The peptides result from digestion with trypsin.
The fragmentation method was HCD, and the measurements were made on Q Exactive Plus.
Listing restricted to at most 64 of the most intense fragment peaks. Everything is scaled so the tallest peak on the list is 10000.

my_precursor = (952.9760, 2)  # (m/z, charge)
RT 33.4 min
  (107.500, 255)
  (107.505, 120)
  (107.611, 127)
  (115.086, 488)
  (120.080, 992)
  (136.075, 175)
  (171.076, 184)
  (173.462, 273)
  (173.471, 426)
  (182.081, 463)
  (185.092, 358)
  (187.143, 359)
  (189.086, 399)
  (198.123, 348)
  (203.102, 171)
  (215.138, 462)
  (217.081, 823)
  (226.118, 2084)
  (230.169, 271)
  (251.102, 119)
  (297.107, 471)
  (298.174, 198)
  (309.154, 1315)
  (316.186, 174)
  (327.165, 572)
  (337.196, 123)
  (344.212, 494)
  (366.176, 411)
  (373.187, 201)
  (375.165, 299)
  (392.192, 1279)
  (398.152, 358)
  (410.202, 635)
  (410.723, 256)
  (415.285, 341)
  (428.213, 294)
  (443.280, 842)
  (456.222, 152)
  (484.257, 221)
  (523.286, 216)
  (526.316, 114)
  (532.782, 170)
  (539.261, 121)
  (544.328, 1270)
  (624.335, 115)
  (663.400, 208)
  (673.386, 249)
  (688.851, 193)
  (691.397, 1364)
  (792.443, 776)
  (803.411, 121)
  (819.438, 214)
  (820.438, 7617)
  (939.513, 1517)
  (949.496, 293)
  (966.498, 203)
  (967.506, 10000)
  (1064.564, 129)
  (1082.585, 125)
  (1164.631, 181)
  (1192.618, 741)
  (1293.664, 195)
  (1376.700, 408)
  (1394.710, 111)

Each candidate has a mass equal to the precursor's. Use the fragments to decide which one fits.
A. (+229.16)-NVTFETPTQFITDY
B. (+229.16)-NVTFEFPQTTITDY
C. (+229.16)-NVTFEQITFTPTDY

B, namely (+229.16)-NVTFEFPQTTITDY.

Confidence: firm, 99%
Ion assignments: y1 182.08, y2 297.11, y3 398.15, b1 344.21, b2 443.28, b3 544.33, b4 691.40, b5 820.44, b6 967.51, b7 1064.56, b8 1192.62, b9 1293.66, b10 1394.71, b3-H2O 526.32, b4-H2O 673.39, b5-NH3 803.41, b6-H2O 949.50, b10-H2O 1376.70, a2 415.29, a4 663.40, a5 792.44, a6 939.51, internal TT-H2O 185.09, internal TI-CO 187.14, internal TD-CO 189.09, internal PQ-CO 198.12, internal TT 203.10, internal TI 215.14, internal TD 217.08, internal PQ 226.12, internal TTI-H2O 298.17, internal PQT-H2O 309.15, internal TTI 316.19, internal PQT 327.17, internal FPQ 373.19, internal PQTT 428.21, imm(F) 120.08, imm(Y) 136.08, tag ion 230.17